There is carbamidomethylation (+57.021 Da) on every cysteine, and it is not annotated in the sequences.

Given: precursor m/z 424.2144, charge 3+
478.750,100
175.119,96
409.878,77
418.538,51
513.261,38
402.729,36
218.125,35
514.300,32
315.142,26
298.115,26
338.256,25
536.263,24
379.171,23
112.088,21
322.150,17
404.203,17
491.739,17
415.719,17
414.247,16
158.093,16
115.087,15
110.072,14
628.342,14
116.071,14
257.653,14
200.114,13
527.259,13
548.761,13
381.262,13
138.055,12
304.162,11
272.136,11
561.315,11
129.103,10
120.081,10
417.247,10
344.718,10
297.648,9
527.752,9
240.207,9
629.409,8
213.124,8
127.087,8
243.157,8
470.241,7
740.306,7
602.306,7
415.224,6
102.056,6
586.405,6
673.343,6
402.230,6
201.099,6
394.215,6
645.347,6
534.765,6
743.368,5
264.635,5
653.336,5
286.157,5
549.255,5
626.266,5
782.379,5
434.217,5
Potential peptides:
1. [+43.0058]-RDGRDNPLER: high
Modified residues: carbamylation on the N-terminus | Molecular formula: C49H83N21O19 | Theoretical neutral mass: 1269.6174 Da | Precursor mass error: +3.1 ppm | Share of listed intensity explained: 53% | Backbone bonds with an ion: 8 of 9 | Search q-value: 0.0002 | Protein: Peptidyl-prolyl cis-trans isomerase (ppiB, A0A0S4KTT3) | Protein positions: 151-160 | Observed mass: 1269.621 Da | Residues the ladder does not order: G3-R4
Fragment ions: {"immonium E": 102.056, "immonium R-NH3": 112.088, "y1-NH3": 158.093, "y1": 175.119, "b1": 200.114, "y4++": 257.653, "b4++": 264.635, "internal-RD": 272.136, "b2-NH3": 298.115, "y2": 304.162, "b2": 315.142, "b5++": 322.150, "b6++": 379.171, "y3": 417.247, "prec-NH3+++": 418.538, "y8-NH3++": 470.241, "y8++": 478.750, "y4": 514.300, "y9-H2O++": 527.259, "y9-NH3++": 527.752, "y9++": 536.263, "b9++": 548.761, "b5-NH3": 626.266, "y5": 628.342, "b6-NH3": 740.306, "y6": 743.368}

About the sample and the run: The biological source of the sample is Candidatus Nitrospira inopinata. Proteomics of the comammox bacterium Nitrospira inopinata grown on guanidine or ammonium as sole substrate. The design compares protein expression between the two substrate treatments, with replicate cultures. The digesting enzyme was trypsin. The mass spectrometer used was Q Exactive HF, with HCD as the fragmentation method.